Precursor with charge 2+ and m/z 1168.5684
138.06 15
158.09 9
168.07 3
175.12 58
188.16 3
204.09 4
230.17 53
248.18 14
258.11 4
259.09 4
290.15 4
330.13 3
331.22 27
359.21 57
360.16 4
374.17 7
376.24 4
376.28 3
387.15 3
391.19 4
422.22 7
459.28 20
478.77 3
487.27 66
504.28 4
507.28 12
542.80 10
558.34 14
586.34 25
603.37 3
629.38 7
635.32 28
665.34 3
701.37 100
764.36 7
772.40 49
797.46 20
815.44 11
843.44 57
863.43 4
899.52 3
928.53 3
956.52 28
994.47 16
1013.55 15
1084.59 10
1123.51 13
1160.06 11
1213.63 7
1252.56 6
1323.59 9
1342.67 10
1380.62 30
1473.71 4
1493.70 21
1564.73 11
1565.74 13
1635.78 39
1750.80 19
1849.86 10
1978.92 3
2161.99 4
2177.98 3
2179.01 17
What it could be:
* [TMT6plex]-EQVDAALGAEEMVEMLTDR (0.99)
Modified residues: a TMT 6/10/11-plex tag on the N-terminus
Chemical formula: C94[13C]4H163N24[15N]O36S2
Explained intensity: 86%
Protein match: Dynactin subunit 1 (DCTN1, Q14203)
Location: 428-446
Species: Homo sapiens
Stretches of unproven order: none
Fragment annotation:
y1-NH3 158.09
y1 175.12
intact tag 230.17
int(DAA) 258.11
int(EE) 259.09
y2 290.15
int(AEE) 330.13
a1 331.22
b1 359.21
int(EMV) 360.16
y3-NH3 374.17
int(GAEE) 387.15
y3 391.19
a2 459.28
b2 487.27
y4 504.28
a3 558.34
b3 586.34
y5 635.32
b4 701.37
y6 764.36
b5 772.40
a6 815.44
b6 843.44
y7 863.43
a7 928.53
b7 956.52
y8 994.47
b8 1013.55
b9 1084.59
y9 1123.51
parent-NH3(2+) 1160.06
b10 1213.63
y10 1252.56
y11 1323.59
b11 1342.67
y12 1380.62
b12 1473.71
y13 1493.70
y14 1564.73
y14+i 1565.74
y15 1635.78
y16 1750.80
y17 1849.86

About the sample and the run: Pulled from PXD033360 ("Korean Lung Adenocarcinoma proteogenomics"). Derived from Homo sapiens. Recorded for this sample: material: lung tissue; clinical group: never-smoker lung adenocarcinoma without EGFR or ALK alteration; extract: tryptic peptides, high-pH reversed-phase fraction, global proteome; fraction: 11. The sample was digested using trypsin. MS/MS on Q Exactive, fragmentation by HCD.